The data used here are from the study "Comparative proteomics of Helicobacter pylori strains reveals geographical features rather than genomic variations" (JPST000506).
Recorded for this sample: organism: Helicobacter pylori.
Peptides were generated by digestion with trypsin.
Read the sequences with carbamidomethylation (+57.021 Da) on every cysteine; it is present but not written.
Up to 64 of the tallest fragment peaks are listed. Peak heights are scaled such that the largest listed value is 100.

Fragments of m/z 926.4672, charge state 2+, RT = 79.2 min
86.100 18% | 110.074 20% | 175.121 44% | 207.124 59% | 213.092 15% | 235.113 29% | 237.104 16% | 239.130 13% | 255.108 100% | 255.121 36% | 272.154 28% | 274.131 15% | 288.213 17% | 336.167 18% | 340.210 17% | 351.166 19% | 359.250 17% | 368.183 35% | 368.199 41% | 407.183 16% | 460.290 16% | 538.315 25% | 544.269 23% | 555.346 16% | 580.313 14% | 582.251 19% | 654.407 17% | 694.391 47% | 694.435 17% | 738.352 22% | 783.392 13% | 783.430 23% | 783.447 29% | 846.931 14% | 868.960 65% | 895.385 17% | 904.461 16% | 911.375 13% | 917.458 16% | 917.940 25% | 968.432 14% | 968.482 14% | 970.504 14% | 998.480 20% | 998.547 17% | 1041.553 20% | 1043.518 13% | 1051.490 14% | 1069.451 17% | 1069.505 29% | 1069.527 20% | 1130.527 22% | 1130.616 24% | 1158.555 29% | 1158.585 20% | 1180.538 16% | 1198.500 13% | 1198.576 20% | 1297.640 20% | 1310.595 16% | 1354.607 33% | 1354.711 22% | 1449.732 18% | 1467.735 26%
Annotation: imm H at 110.074, y1 at 175.121, b2-NH3 at 255.108, internal PHT at 336.167, b3-NH3 at 368.199, y4 at 460.290, y5-NH3 at 580.313, y6 at 694.391, b14-H2O^2+ at 738.352, b7 at 783.430, y16^2+ at 868.960, precursor-H2O^2+ at 917.458, y9 at 968.482, y10-H2O at 1051.490, y10 at 1069.527, b11 at 1158.555, y11-H2O at 1180.538, y11 at 1198.576, y12 at 1297.640, y14-H2O at 1449.732, y14 at 1467.735
Proposed sequence: DRIIGVETGGCPHTAIR
How sure: very high, 99%
Mass error: -12.0 ppm | Matched intensity: 40% | Cleavages seen: 9 of 16 | Protein match: Urease accessory protein UreG (ureG, Q9ZMZ7) | Neutral mass: 1850.920 Da | Order taken from the database: R2-I3, I4-G5, G9-C11, P12-H13, T14-I16